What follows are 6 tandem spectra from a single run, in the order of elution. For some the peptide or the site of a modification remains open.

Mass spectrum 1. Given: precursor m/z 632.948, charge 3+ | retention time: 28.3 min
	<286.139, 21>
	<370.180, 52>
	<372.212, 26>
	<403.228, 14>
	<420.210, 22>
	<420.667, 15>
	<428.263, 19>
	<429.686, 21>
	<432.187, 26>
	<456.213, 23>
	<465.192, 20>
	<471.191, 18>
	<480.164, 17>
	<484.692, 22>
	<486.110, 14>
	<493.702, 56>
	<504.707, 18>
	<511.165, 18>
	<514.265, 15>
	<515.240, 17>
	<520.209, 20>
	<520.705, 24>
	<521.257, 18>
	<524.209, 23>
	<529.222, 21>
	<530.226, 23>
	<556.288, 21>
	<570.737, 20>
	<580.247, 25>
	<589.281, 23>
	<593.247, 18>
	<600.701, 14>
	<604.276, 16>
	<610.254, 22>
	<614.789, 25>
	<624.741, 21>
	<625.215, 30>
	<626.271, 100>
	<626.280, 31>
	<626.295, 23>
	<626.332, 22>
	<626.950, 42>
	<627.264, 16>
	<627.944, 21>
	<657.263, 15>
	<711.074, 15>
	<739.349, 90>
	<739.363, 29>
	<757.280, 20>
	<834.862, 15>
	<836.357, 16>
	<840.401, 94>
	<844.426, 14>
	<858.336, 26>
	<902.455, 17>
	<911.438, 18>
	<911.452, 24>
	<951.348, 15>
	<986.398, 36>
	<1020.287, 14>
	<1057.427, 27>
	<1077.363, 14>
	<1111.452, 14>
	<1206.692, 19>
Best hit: DLREY[Phospho]TQATIY[Phospho]VHK
Estimated confidence: 99%
Alternative assignments: none found
Intensity explained: 48%; Bond coverage: 8 of 13
Marked peaks:
	<286.139, 21> <?>
	<370.180, 52> <y5++>
	<372.212, 26> <?>
	<403.228, 14> <?>
	<420.210, 22> <?>
	<420.667, 15> <b6-H2O++>
	<428.263, 19> <?>
	<429.686, 21> <?>
	<432.187, 26> <?>
	<456.213, 23> <?>
	<465.192, 20> <?>
	<471.191, 18> <?>
	<480.164, 17> <internal-Y[Phospho]VH>
	<484.692, 22> <b7-H2O++>
	<486.110, 14> <?>
	<493.702, 56> <b7++>
	<504.707, 18> <?>
	<511.165, 18> <?>
	<514.265, 15> <b4>
	<515.240, 17> <?>
	<520.209, 20> <b8-H2O++>
	<520.705, 24> <b8-NH3++>
	<521.257, 18> <?>
	<524.209, 23> <?>
	<529.222, 21> <b8++>
	<530.226, 23> <?>
	<556.288, 21> <?>
	<570.737, 20> <b9-H2O++>
	<580.247, 25> <?>
	<589.281, 23> <?>
	<593.247, 18> <internal-IY[Phospho]VH>
	<600.701, 14> <?>
	<604.276, 16> <?>
	<610.254, 22> <?>
	<614.789, 25> <?>
	<624.741, 21> <?>
	<625.215, 30> <?>
	<626.271, 100> <y4>
	<626.280, 31> <?>
	<626.295, 23> <?>
	<626.332, 22> <?>
	<626.950, 42> <p-H2O+++>
	<627.264, 16> <p-NH3+++>
	<627.944, 21> <?>
	<657.263, 15> <?>
	<711.074, 15> <?>
	<739.349, 90> <y5>
	<739.363, 29> <?>
	<757.280, 20> <b5>
	<834.862, 15> <y12++>
	<836.357, 16> <?>
	<840.401, 94> <y6>
	<844.426, 14> <?>
	<858.336, 26> <b6>
	<902.455, 17> <?>
	<911.438, 18> <y7>
	<911.452, 24> <?>
	<951.348, 15> <?>
	<986.398, 36> <b7>
	<1020.287, 14> <?>
	<1057.427, 27> <b8>
	<1077.363, 14> <?>
	<1111.452, 14> <?>
	<1206.692, 19> <?>

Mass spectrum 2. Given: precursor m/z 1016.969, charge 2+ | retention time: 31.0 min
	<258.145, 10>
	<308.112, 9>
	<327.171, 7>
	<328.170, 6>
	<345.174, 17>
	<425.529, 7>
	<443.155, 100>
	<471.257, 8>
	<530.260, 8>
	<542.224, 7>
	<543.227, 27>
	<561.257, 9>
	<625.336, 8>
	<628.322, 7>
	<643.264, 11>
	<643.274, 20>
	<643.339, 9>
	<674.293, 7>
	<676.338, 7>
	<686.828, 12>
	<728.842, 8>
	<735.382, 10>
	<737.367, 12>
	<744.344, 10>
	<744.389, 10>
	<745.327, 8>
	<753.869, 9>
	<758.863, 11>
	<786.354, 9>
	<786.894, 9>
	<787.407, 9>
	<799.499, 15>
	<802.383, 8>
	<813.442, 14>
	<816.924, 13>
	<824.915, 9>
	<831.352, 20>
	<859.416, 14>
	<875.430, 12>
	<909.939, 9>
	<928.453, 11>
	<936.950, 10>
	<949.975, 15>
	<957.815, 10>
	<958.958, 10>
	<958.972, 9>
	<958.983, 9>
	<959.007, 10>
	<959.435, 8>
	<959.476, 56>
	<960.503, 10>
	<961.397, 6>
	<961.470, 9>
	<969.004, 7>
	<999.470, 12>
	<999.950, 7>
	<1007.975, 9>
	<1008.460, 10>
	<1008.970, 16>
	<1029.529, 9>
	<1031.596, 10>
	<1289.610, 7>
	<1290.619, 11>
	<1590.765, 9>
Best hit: KENVATTDTLESTTVGT[Phospho]SV
Estimated confidence: 35%
Alternative assignments: KENVATTDTLESTTVGTS[Phospho]V 25%; KENVATTDTLEST[Phospho]TVGTSV 15%; KENVATTDTLES[Phospho]TTVGTSV 10%
The doubt is over which residue is modified.
Marked peaks (best match):
	<258.145, 10> <b2>
	<308.112, 9> <?>
	<327.171, 7> <?>
	<328.170, 6> <?>
	<345.174, 17> <y4-H3PO4>
	<425.529, 7> <?>
	<443.155, 100> <y4>
	<471.257, 8> <b4>
	<530.260, 8> <?>
	<542.224, 7> <y5>
	<543.227, 27> <?>
	<561.257, 9> <?>
	<625.336, 8> <b6-H2O>
	<628.322, 7> <?>
	<643.264, 11> <?>
	<643.274, 20> <y6>
	<643.339, 9> <b6>
	<674.293, 7> <?>
	<676.338, 7> <?>
	<686.828, 12> <b13-H2O++>
	<728.842, 8> <?>
	<735.382, 10> <?>
	<737.367, 12> <b14-H2O++>
	<744.344, 10> <?>
	<744.389, 10> <b7>
	<745.327, 8> <?>
	<753.869, 9> <?>
	<758.863, 11> <?>
	<786.354, 9> <?>
	<786.894, 9> <b15-H2O++>
	<787.407, 9> <?>
	<799.499, 15> <?>
	<802.383, 8> <?>
	<813.442, 14> <?>
	<816.924, 13> <?>
	<824.915, 9> <?>
	<831.352, 20> <y8>
	<859.416, 14> <b8>
	<875.430, 12> <?>
	<909.939, 9> <?>
	<928.453, 11> <?>
	<936.950, 10> <?>
	<949.975, 15> <?>
	<957.815, 10> <?>
	<958.958, 10> <?>
	<958.972, 9> <?>
	<958.983, 9> <?>
	<959.007, 10> <?>
	<959.435, 8> <?>
	<959.476, 56> <?>
	<960.503, 10> <?>
	<961.397, 6> <?>
	<961.470, 9> <?>
	<969.004, 7> <?>
	<999.470, 12> <?>
	<999.950, 7> <?>
	<1007.975, 9> <p-H2O++>
	<1008.460, 10> <p-NH3++>
	<1008.970, 16> <p-NH3++ isotope>
	<1029.529, 9> <?>
	<1031.596, 10> <?>
	<1289.610, 7> <b12>
	<1290.619, 11> <?>
	<1590.765, 9> <?>

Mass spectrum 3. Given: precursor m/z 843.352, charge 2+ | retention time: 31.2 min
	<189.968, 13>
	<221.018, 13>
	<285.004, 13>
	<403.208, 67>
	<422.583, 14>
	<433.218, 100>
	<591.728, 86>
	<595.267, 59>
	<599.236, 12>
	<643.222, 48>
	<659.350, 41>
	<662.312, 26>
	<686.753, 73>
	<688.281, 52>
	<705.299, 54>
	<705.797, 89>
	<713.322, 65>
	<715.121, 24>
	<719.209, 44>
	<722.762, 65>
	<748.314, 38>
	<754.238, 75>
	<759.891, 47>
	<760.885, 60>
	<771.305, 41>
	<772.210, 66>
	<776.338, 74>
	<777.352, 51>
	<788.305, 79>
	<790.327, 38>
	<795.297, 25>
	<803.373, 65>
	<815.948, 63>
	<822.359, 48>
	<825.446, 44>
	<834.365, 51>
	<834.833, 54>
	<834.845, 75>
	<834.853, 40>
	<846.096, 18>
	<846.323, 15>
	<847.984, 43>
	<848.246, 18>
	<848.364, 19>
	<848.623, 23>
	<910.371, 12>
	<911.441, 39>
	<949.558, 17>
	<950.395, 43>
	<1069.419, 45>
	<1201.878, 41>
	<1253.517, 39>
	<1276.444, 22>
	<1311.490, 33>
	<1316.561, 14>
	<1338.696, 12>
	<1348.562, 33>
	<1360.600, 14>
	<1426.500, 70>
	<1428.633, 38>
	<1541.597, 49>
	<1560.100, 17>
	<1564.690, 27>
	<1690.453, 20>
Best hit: FERPMDYY[Phospho]EDLK
Estimated confidence: 55%
Alternative assignments: FERPMDY[Phospho]YEDLK 40%
The doubt is over which residue is modified.
Marked peaks (best match):
	<189.968, 13> <?>
	<221.018, 13> <?>
	<285.004, 13> <?>
	<403.208, 67> <?>
	<422.583, 14> <?>
	<433.218, 100> <b3>
	<591.728, 86> <b8++>
	<595.267, 59> <?>
	<599.236, 12> <?>
	<643.222, 48> <?>
	<659.350, 41> <?>
	<662.312, 26> <?>
	<686.753, 73> <?>
	<688.281, 52> <?>
	<705.299, 54> <y10++>
	<705.797, 89> <y10++ isotope>
	<713.322, 65> <?>
	<715.121, 24> <?>
	<719.209, 44> <?>
	<722.762, 65> <?>
	<748.314, 38> <?>
	<754.238, 75> <?>
	<759.891, 47> <?>
	<760.885, 60> <?>
	<771.305, 41> <?>
	<772.210, 66> <?>
	<776.338, 74> <b6>
	<777.352, 51> <?>
	<788.305, 79> <?>
	<790.327, 38> <?>
	<795.297, 25> <?>
	<803.373, 65> <?>
	<815.948, 63> <?>
	<822.359, 48> <?>
	<825.446, 44> <?>
	<834.365, 51> <p-H2O++>
	<834.833, 54> <p-NH3++>
	<834.845, 75> <?>
	<834.853, 40> <?>
	<846.096, 18> <?>
	<846.323, 15> <?>
	<847.984, 43> <?>
	<848.246, 18> <?>
	<848.364, 19> <?>
	<848.623, 23> <?>
	<910.371, 12> <y6>
	<911.441, 39> <?>
	<949.558, 17> <?>
	<950.395, 43> <?>
	<1069.419, 45> <?>
	<1201.878, 41> <?>
	<1253.517, 39> <?>
	<1276.444, 22> <?>
	<1311.490, 33> <b9>
	<1316.561, 14> <?>
	<1338.696, 12> <?>
	<1348.562, 33> <?>
	<1360.600, 14> <?>
	<1426.500, 70> <b10>
	<1428.633, 38> <?>
	<1541.597, 49> <?>
	<1560.100, 17> <?>
	<1564.690, 27> <?>
	<1690.453, 20> <?>

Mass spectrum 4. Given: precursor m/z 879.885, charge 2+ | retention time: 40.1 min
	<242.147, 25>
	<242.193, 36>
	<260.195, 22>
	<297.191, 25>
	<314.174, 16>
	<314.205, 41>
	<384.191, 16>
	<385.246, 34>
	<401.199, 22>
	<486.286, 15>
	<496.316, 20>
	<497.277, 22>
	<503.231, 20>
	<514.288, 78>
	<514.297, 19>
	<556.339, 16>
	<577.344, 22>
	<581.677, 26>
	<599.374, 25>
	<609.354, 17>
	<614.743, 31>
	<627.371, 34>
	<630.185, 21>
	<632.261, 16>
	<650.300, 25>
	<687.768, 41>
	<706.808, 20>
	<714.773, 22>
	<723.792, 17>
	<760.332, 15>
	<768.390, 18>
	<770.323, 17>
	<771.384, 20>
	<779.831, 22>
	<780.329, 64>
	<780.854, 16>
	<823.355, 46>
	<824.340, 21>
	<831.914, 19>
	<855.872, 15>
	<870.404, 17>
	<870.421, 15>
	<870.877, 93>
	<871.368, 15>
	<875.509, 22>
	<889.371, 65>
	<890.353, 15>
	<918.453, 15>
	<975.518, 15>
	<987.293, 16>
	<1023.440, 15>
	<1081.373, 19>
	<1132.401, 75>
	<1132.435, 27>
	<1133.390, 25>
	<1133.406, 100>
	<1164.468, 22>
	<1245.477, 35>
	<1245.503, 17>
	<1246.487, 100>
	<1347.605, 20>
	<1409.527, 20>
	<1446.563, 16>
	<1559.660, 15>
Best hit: LSLAEIY[Phospho]EQEY[Phospho]IK
Estimated confidence: 99%
Alternative assignments: none found
Intensity explained: 49%; Bond coverage: 11 of 12
Marked peaks:
	<242.147, 25> <?>
	<242.193, 36> <?>
	<260.195, 22> <y2>
	<297.191, 25> <?>
	<314.174, 16> <?>
	<314.205, 41> <b3>
	<384.191, 16> <?>
	<385.246, 34> <b4>
	<401.199, 22> <?>
	<486.286, 15> <?>
	<496.316, 20> <?>
	<497.277, 22> <?>
	<503.231, 20> <y3>
	<514.288, 78> <b5>
	<514.297, 19> <?>
	<556.339, 16> <?>
	<577.344, 22> <?>
	<581.677, 26> <?>
	<599.374, 25> <a6>
	<609.354, 17> <b6-H2O>
	<614.743, 31> <y8-NH3++>
	<627.371, 34> <b6>
	<630.185, 21> <internal-Y[Phospho]EQE>
	<632.261, 16> <y4>
	<650.300, 25> <?>
	<687.768, 41> <y9++>
	<706.808, 20> <?>
	<714.773, 22> <y10-NH3++>
	<723.792, 17> <?>
	<760.332, 15> <y5>
	<768.390, 18> <?>
	<770.323, 17> <?>
	<771.384, 20> <?>
	<779.831, 22> <y11++>
	<780.329, 64> <?>
	<780.854, 16> <?>
	<823.355, 46> <y12++>
	<824.340, 21> <?>
	<831.914, 19> <?>
	<855.872, 15> <?>
	<870.404, 17> <b7>
	<870.421, 15> <?>
	<870.877, 93> <p-H2O++>
	<871.368, 15> <p-NH3++>
	<875.509, 22> <?>
	<889.371, 65> <y6>
	<890.353, 15> <?>
	<918.453, 15> <?>
	<975.518, 15> <?>
	<987.293, 16> <?>
	<1023.440, 15> <?>
	<1081.373, 19> <?>
	<1132.401, 75> <y7>
	<1132.435, 27> <?>
	<1133.390, 25> <?>
	<1133.406, 100> <y7 isotope>
	<1164.468, 22> <?>
	<1245.477, 35> <y8>
	<1245.503, 17> <?>
	<1246.487, 100> <?>
	<1347.605, 20> <?>
	<1409.527, 20> <?>
	<1446.563, 16> <?>
	<1559.660, 15> <?>

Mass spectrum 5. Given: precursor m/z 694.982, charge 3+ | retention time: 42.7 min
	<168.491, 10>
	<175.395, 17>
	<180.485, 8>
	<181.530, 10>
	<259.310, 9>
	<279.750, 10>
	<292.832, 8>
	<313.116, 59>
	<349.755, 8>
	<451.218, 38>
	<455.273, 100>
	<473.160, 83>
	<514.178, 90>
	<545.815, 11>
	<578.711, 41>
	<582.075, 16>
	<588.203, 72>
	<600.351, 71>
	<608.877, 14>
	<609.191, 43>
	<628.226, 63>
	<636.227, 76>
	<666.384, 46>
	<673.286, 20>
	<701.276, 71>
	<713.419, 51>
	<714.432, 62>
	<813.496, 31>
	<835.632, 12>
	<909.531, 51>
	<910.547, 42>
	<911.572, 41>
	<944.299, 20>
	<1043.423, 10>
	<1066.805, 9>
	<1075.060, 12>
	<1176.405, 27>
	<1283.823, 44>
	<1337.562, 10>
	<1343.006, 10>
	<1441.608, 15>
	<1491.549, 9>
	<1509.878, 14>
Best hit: RFGPY[Phospho]Y[Phospho]TEPVIAGLDPK
Estimated confidence: 90%
Alternative assignments: none found
Intensity explained: 33%; Bond coverage: 5 of 16
Marked peaks:
	<168.491, 10> <?>
	<175.395, 17> <?>
	<180.485, 8> <?>
	<181.530, 10> <?>
	<259.310, 9> <?>
	<279.750, 10> <?>
	<292.832, 8> <?>
	<313.116, 59> <?>
	<349.755, 8> <?>
	<451.218, 38> <?>
	<455.273, 100> <y9++>
	<473.160, 83> <?>
	<514.178, 90> <b7-H2O++>
	<545.815, 11> <?>
	<578.711, 41> <?>
	<582.075, 16> <?>
	<588.203, 72> <?>
	<600.351, 71> <?>
	<608.877, 14> <?>
	<609.191, 43> <?>
	<628.226, 63> <?>
	<636.227, 76> <b9++>
	<666.384, 46> <?>
	<673.286, 20> <a5>
	<701.276, 71> <b5>
	<713.419, 51> <y7>
	<714.432, 62> <?>
	<813.496, 31> <?>
	<835.632, 12> <?>
	<909.531, 51> <y9>
	<910.547, 42> <?>
	<911.572, 41> <?>
	<944.299, 20> <b6>
	<1043.423, 10> <?>
	<1066.805, 9> <?>
	<1075.060, 12> <?>
	<1176.405, 27> <?>
	<1283.823, 44> <?>
	<1337.562, 10> <?>
	<1343.006, 10> <?>
	<1441.608, 15> <?>
	<1491.549, 9> <?>
	<1509.878, 14> <?>

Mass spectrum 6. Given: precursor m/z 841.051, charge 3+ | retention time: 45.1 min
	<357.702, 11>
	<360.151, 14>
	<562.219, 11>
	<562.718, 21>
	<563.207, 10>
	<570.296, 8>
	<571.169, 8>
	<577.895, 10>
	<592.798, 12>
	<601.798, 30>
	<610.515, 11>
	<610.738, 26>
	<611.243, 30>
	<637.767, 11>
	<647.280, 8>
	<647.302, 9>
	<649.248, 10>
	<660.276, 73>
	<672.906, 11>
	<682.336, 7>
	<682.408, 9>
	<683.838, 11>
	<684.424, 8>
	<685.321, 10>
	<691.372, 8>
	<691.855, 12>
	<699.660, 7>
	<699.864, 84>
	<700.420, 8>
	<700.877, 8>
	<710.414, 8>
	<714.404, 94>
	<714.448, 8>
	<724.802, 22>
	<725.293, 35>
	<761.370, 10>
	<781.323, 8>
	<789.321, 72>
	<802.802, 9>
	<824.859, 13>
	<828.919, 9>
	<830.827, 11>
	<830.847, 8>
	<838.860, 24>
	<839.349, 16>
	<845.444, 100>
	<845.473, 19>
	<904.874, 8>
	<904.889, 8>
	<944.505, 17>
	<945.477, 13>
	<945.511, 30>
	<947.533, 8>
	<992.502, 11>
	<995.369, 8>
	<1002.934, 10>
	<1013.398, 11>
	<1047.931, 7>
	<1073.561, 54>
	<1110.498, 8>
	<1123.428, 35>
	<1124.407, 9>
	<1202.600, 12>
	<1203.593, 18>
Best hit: VWAHY[Phospho]EEQPVEEVMPVLEEK
Estimated confidence: 90%
Alternative assignments: none found
Intensity explained: 59%; Bond coverage: 8 of 19
Marked peaks:
	<357.702, 11> <y6++>
	<360.151, 14> <?>
	<562.219, 11> <b8++>
	<562.718, 21> <?>
	<563.207, 10> <?>
	<570.296, 8> <?>
	<571.169, 8> <?>
	<577.895, 10> <?>
	<592.798, 12> <y10-H2O++>
	<601.798, 30> <y10++>
	<610.515, 11> <?>
	<610.738, 26> <b9++>
	<611.243, 30> <b9++ isotope>
	<637.767, 11> <?>
	<647.280, 8> <?>
	<647.302, 9> <?>
	<649.248, 10> <?>
	<660.276, 73> <b10++>
	<672.906, 11> <?>
	<682.336, 7> <?>
	<682.408, 9> <?>
	<683.838, 11> <?>
	<684.424, 8> <?>
	<685.321, 10> <internal-PVEEVM>
	<691.372, 8> <?>
	<691.855, 12> <?>
	<699.660, 7> <?>
	<699.864, 84> <y12++>
	<700.420, 8> <?>
	<700.877, 8> <?>
	<710.414, 8> <?>
	<714.404, 94> <y6>
	<714.448, 8> <?>
	<724.802, 22> <b11++>
	<725.293, 35> <?>
	<761.370, 10> <?>
	<781.323, 8> <?>
	<789.321, 72> <b12++>
	<802.802, 9> <?>
	<824.859, 13> <?>
	<828.919, 9> <?>
	<830.827, 11> <?>
	<830.847, 8> <?>
	<838.860, 24> <b13++>
	<839.349, 16> <?>
	<845.444, 100> <y7>
	<845.473, 19> <?>
	<904.874, 8> <?>
	<904.889, 8> <?>
	<944.505, 17> <y8>
	<945.477, 13> <?>
	<945.511, 30> <?>
	<947.533, 8> <?>
	<992.502, 11> <?>
	<995.369, 8> <b7>
	<1002.934, 10> <?>
	<1013.398, 11> <?>
	<1047.931, 7> <?>
	<1073.561, 54> <y9>
	<1110.498, 8> <?>
	<1123.428, 35> <b8>
	<1124.407, 9> <?>
	<1202.600, 12> <y10>
	<1203.593, 18> <?>

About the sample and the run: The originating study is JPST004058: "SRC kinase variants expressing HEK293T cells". The sample was prepared from Homo sapiens. HEK293T cells expressing GFP-fused SRC kinase domain variants were compared with GFP-only control cells. Phosphopeptides were enriched and analysed by phosphoproteomics to study the effects of the variants. Recorded for this sample: strain: HEK293T; material: cell lysate; extract: TiO2 phosphopeptide enrichment. The enzyme used for digestion was trypsin.